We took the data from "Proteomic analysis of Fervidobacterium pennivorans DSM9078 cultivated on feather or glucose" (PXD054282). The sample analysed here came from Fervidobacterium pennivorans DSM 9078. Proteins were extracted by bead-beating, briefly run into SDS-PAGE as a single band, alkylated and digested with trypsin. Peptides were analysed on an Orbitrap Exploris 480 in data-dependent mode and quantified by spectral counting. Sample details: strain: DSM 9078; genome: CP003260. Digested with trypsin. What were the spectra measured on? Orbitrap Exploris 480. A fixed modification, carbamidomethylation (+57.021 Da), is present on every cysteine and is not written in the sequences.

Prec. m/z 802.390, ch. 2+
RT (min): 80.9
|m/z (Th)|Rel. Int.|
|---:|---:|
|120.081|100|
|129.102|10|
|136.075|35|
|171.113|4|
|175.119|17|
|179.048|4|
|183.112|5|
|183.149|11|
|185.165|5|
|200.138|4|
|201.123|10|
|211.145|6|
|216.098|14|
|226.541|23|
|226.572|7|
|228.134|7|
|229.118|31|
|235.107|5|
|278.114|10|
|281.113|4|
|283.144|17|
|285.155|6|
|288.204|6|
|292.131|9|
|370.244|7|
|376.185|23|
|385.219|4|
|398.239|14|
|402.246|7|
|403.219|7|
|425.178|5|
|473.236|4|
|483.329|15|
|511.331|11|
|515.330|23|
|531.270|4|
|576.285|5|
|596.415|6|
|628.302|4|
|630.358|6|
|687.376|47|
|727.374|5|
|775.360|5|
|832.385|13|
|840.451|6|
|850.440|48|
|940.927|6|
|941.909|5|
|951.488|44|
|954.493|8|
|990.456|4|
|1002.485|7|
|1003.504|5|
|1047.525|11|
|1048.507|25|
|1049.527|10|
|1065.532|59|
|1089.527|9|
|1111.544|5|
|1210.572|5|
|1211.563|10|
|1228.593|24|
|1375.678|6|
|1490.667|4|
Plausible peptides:
- LDFYNTYGDINLR - 99%
Modified residues: none; Formula: C73H106N18O23; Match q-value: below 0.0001; Taxon: Fervidobacterium pennivorans; Neutral mass: 1602.765 Da
Ions assigned:
175.119,y1 +R
288.204,y2 +L
402.246,y3 +N
515.330,y4 +I
630.358,y5 +D
687.376,y6 +G
850.440,y7 +Y
951.488,y8 +T
1065.532,y9 +N
1228.593,y10 +Y
229.118,b2 +LD
376.185,b3 +F
385.219,y3-NH3
1047.525,y9-H2O
1048.507,y9-NH3
1211.563,y10-NH3
201.123,a2
200.138,internal IN-CO
216.098,internal NT
228.134,internal IN
278.114,internal YN
425.178,internal FYN
120.081,immonium F
136.075,immonium Y